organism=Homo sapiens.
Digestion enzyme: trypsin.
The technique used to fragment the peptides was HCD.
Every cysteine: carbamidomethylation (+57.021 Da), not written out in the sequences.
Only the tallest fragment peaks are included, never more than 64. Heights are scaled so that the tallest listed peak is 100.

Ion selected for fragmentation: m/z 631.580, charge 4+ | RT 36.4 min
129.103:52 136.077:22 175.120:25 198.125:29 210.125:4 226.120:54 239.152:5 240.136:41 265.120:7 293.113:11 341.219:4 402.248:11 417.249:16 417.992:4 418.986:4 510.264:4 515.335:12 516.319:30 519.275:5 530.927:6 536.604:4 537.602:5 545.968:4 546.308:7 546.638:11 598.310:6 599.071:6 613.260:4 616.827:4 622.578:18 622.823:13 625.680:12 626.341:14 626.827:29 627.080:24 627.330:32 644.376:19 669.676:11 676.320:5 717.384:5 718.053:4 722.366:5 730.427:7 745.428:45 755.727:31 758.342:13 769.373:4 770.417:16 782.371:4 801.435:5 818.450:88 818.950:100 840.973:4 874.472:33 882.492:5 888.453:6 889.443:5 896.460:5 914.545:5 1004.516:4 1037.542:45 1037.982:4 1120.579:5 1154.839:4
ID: (carb)-SKDEEQKPQQRPDLAVDVLER
Confidence: 90%
Mods: carbamylation on the N-terminus | Calculated monoisotopic mass: 2522.2725 Da | Matched intensity: 37% | Observed mass: 2522.291 Da | Residues whose order the peaks leave open: E4-Q6, P8-D13, L14-D17, L19-E20
Peak labels:
129.103 52 none
136.077 22 none
175.120 25 y1
198.125 29 none
210.125 4 none
226.120 54 none
239.152 5 none
240.136 41 none
265.120 7 none
293.113 11 none
341.219 4 none
402.248 11 none
417.249 16 y3
417.992 4 none
418.986 4 none
510.264 4 none
515.335 12 none
516.319 30 y4
519.275 5 none
530.927 6 none
536.604 4 none
537.602 5 none
545.968 4 y14^3
546.308 7 none
546.638 11 none
598.310 6 none
599.071 6 y20^4
613.260 4 none
616.827 4 none
622.578 18 none
622.823 13 none
625.680 12 none
626.341 14 none
626.827 29 none
627.080 24 prec-H2O^4
627.330 32 prec-NH3^4
644.376 19 none
669.676 11 none
676.320 5 none
717.384 5 y18^3
718.053 4 none
722.366 5 int. PQQRPD
730.427 7 none
745.428 45 none
755.727 31 y19^3
758.342 13 none
769.373 4 none
770.417 16 none
782.371 4 none
801.435 5 none
818.450 88 y14^2
818.950 100 y14^2 13C
840.973 4 none
874.472 33 none
882.492 5 y15^2
888.453 6 none
889.443 5 none
896.460 5 none
914.545 5 y8
1004.516 4 none
1037.542 45 none
1037.982 4 none
1120.579 5 none
1154.839 4 none